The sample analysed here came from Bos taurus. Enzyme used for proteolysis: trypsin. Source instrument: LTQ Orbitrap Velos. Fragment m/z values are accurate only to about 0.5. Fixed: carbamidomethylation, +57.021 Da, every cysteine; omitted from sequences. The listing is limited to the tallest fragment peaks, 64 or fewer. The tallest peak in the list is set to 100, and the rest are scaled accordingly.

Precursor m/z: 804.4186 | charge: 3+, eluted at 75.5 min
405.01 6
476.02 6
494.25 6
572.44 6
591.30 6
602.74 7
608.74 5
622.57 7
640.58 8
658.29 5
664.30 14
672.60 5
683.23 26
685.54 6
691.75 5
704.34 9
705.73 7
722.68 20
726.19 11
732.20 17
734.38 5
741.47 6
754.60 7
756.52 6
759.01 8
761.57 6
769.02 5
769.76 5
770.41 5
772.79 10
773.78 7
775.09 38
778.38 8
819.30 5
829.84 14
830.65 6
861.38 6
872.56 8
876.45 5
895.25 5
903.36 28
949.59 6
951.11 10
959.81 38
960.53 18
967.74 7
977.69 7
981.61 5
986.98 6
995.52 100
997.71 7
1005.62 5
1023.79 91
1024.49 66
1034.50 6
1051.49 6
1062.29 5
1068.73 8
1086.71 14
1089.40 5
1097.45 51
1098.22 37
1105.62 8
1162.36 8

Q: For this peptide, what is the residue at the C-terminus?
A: The residue is alanine (A).

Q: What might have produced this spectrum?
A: ISEESDAKLKEIVTNFLAGFEA
Probability correct: 98%
Lower-ranked matches: nothing close

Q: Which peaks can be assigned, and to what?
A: y5 at 494.25 | b12(2+) at 672.60 | a7 at 704.34 | b14(2+) at 772.79 | b21(3+) at 775.09 | b15(2+) at 829.84 | b16(2+) at 903.36 | b17(2+) at 959.81 | b18(2+) at 995.52 | b19(2+) at 1023.79 | y10-NH3 at 1051.49 | b20(2+) at 1097.45

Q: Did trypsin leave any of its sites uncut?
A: The enzyme failed to cut after K8 and K10, giving a count of 2.

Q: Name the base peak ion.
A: At m/z 995.52 the ion is b18(2+), which denotes the first 18 residues (ISEESDAKLKEIVTNFLA), charge 2+.

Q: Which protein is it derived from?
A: ATP synthase F(1) complex subunit alpha, mitochondrial (ATP5F1A, P19483), residues 532 to 553.